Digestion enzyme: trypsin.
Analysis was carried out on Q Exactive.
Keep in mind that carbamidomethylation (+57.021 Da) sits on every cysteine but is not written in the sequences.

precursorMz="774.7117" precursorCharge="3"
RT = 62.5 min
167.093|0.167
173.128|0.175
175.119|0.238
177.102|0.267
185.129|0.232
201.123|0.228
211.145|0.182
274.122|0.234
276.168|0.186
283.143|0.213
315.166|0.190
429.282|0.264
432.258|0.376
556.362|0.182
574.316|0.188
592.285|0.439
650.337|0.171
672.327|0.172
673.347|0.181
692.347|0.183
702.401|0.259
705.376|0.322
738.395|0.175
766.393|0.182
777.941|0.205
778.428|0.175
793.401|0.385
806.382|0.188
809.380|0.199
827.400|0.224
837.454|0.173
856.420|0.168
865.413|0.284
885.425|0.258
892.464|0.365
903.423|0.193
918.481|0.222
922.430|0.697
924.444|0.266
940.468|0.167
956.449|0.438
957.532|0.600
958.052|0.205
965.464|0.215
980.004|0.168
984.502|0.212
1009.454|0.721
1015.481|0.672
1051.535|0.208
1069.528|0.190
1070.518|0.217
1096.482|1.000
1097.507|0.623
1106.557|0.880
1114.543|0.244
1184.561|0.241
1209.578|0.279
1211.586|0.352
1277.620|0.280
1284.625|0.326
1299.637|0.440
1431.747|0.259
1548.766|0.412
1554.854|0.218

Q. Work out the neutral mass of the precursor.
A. 2321.113 Da, the result of (m/z minus 1.00728) times 3.

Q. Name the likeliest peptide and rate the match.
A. ESDGKWVTPLLSSGCLCGVTR
Estimated probability: 99%

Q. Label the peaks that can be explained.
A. y1 175.119, y2 276.168, y4 432.258, y5 592.285, b13-NH3++ 692.347, y6 705.376, b15++ 809.380, y7 865.413, b8-H2O 885.425, b8 903.423, y8 922.430, b18-H2O++ 965.464, y9 1009.454, b19-NH3++ 1015.481, y10 1096.482, y11 1209.578